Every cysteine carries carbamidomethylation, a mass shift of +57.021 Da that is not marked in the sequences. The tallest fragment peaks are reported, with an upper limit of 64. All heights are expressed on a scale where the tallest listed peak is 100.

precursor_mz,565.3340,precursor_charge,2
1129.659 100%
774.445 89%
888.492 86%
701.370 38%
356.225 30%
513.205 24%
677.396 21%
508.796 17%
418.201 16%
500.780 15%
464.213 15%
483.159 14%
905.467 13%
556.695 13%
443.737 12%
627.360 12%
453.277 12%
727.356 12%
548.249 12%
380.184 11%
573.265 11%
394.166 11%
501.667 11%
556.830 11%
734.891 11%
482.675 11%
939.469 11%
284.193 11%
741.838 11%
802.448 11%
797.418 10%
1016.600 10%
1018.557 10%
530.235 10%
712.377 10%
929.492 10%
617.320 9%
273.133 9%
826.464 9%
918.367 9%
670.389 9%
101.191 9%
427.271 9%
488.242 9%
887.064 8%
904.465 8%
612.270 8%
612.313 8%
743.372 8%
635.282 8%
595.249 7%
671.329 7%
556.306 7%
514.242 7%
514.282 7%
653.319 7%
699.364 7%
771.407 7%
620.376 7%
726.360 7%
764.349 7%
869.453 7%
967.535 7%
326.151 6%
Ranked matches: {"IKNPGNFVIK": "98%"}
Modifications: none
Elemental formula: C53H88N14O13
Monoisotopic mass: 1128.6655 Da
Error: -10.7 ppm
Share of listed intensity explained: 31%
Bonds covered: 6 of 9
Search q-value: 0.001
Ion assignments: b3 at 356.225; b4 at 453.277; y9++ at 508.796; parent-NH3++ at 556.830; y5 at 620.376; y6 at 677.396; b7 at 771.407; y7 at 774.445; y8 at 888.492; y9 at 1016.600

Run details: Proteins were proteolysed with trypsin.